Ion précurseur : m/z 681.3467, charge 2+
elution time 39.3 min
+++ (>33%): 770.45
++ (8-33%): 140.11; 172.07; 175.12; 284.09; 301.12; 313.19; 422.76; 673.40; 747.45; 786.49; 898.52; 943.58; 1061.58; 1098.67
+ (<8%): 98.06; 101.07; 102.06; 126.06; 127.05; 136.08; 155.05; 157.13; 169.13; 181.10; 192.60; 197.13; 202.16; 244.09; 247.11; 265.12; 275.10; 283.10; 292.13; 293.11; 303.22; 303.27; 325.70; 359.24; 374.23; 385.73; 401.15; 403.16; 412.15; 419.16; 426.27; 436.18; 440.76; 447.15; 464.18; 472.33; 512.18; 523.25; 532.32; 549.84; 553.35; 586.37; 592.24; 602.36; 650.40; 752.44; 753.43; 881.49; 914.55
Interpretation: GNEYQPSNIK[Propionyl]R
Match confidence: 90%
Could also be: none in contention
Elemental formula: C58H92N18O20
Error: +3.9 ppm
Share of listed intensity explained: 56%
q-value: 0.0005
Residues the ladder does not order: G1-N2
Fragment assignments:
- Imm-Q, 101.07
- Imm-E, 102.06
- Imm-Y, 136.08
- b2-17, 155.05
- b2, 172.07
- y1, 175.12
- internal-NE, 244.09
- b3-18, 283.10
- b3-17, 284.09
- internal-YQ, 292.13
- b3, 301.12
- y2, 359.24
- y6^2+, 385.73
- a4, 436.18
- y7-18^2+, 440.76
- b4-17, 447.15
- b4, 464.18
- y3, 472.33
- y4, 586.37
- b5, 592.24
- y5, 673.40
- y6-18, 752.44
- y6-17, 753.43
- y6, 770.45
- y7-17, 881.49
- y7, 898.52
- y8, 1061.58

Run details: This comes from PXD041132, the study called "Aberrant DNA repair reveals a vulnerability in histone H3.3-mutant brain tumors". Sample: Homo sapiens. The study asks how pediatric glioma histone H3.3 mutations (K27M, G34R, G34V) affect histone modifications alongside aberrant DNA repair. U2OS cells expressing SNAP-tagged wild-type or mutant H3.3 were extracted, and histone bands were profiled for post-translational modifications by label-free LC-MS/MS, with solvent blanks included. Conditions of this sample: strain: U2OS; material: cells (histone gel bands from total extract). Proteolysis: trypsin. MS/MS on Q Exactive HF, fragmentation by HCD.